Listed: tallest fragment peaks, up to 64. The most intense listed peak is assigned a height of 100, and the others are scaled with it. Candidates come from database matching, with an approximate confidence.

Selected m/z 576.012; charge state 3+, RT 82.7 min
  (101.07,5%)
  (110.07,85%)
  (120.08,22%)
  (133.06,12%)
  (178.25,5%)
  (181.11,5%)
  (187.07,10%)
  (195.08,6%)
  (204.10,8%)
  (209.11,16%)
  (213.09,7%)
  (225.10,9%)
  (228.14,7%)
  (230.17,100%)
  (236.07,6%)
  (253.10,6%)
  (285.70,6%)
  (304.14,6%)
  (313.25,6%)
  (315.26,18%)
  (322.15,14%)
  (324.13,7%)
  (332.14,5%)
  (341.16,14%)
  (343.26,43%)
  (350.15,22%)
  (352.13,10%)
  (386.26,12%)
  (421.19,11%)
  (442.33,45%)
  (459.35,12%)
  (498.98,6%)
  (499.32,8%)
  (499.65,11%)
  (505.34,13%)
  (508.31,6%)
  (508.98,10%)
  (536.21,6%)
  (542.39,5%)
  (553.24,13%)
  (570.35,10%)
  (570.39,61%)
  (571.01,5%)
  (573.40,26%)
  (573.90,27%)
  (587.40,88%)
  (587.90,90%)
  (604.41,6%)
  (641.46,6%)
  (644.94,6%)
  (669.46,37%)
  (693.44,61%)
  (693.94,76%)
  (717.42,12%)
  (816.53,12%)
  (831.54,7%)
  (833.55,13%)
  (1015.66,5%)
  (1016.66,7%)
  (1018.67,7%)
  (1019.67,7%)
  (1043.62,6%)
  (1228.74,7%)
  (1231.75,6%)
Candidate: [TMT6plex]-IVQVFK[TMT6plex]PDHAN (99%)
Mods: a TMT 6/10/11-plex tag on the N-terminus and a TMT 6/10/11-plex tag on K6; Monoisotopic mass: 1724.9979 Da; Share of listed intensity explained: 79%; Source protein: AAA ATPase (Dhaf_0648, B8FVS7); Protein positions: 63-73; Organism: Desulfitobacterium hafniense; Measured neutral mass: 1725.014 Da
Annotated peaks: 101.07 imm Q, 110.07 imm H, 120.08 imm F, 133.06 y1+, 181.11 int(HA-CO), 187.07 y2-NH3+, 204.10 y2+, 209.11 int(HA), 213.09 int(PD), 225.10 int(DH-CO), 228.14 int(VQ), 230.17 tag ion, 253.10 int(DH), 315.26 a1+, 324.13 y3-NH3+, 341.16 y3+, 343.26 b1+, 350.15 int(PDH), 421.19 int(PDHA), 442.33 b2+, 505.34 int(FK[TMT6plex]), 536.21 y5-NH3+, 542.39 a3+, 553.24 y5+, 570.35 int(K[TMT6plex]PD), 570.39 b3+, 587.40 b6++, 587.90 b6++ iso1, 604.41 int(VFK[TMT6plex]), 641.46 a4+, 669.46 b4+, 693.44 b8++, 693.94 b8++ iso1, 717.42 int(FK[TMT6plex]PD), 816.53 b5+

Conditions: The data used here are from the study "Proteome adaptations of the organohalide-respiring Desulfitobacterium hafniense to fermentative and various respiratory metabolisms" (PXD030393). Sample: Desulfitobacterium hafniense DCB-2. Conditions of this sample: strain: DCB-2; material: cells; extract: OFF-Gel peptide fraction; fraction: 09. Proteins were subjected to digestion with trypsin. MS2 spectra: HCD, acquired on Orbitrap Fusion Lumos.